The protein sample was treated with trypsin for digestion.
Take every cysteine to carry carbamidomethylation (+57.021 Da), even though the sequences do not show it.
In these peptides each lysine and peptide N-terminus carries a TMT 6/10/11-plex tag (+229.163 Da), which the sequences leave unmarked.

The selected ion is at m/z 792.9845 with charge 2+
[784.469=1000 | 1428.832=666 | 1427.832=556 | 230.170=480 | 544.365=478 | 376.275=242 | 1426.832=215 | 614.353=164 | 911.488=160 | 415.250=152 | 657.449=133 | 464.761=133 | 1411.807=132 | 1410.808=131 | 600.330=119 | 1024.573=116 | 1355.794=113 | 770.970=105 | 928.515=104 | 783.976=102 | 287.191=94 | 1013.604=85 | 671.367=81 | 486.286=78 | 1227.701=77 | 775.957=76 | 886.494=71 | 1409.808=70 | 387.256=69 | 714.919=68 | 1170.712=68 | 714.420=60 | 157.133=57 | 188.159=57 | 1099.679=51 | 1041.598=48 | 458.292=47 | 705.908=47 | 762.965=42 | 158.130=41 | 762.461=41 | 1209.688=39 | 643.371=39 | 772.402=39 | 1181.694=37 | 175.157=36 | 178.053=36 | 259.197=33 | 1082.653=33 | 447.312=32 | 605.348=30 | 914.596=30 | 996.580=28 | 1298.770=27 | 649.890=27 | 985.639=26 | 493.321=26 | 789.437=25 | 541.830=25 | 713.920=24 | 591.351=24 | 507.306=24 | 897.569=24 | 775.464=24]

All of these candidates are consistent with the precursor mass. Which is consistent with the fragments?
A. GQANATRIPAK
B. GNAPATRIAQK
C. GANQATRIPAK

A, sequence GQANATRIPAK. Matched b and y ions by option: 21 for A, 6 for B and 18 for C.

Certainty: 99%
Fragment matches:
376.275 y1
447.312 y2
544.365 y3
657.449 y4
914.596 y6
985.639 y7
493.321 y7^2
1099.679 y8
1170.712 y9
1298.770 y10
649.890 y10^2
287.191 b1
415.250 b2
486.286 b3
600.330 b4
671.367 b5
928.515 b7
464.761 b7^2
1041.598 b8
1209.688 b10
605.348 b10^2
897.569 y6-NH3
1082.653 y8-NH3
541.830 y8-NH3^2
911.488 b7-NH3
1024.573 b8-NH3
259.197 a1
387.256 a2
458.292 a3
643.371 a5
1013.604 a8
1181.694 a10
783.976 precursor-H2O^2
784.469 precursor-NH3^2
230.170 intact tag